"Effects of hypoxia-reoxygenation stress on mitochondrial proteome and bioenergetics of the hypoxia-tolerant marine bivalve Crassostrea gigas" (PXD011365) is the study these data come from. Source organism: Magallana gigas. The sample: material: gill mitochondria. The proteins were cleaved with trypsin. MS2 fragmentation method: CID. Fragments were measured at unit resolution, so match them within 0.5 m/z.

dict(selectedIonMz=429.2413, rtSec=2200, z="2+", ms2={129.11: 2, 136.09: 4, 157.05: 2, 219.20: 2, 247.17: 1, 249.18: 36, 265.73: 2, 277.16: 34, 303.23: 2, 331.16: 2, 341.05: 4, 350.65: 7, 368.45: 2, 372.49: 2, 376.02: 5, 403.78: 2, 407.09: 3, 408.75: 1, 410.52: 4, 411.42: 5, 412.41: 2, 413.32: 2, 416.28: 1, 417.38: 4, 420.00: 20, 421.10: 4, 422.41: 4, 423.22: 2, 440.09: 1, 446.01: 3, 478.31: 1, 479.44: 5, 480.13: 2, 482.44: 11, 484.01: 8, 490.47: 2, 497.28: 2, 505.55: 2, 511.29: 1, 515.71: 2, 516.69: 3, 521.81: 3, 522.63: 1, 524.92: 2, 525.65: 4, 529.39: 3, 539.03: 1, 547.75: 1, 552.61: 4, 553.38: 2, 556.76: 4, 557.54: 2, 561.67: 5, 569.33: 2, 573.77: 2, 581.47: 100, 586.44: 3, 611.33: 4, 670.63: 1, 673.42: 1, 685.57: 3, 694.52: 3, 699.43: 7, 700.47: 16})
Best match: YIVFTSK - low
Peak labels: 249.18 = a2; 277.16 = b2; 420.00 = precursor-H2O(2+); 482.44 = y4; 581.47 = y5; 694.52 = y6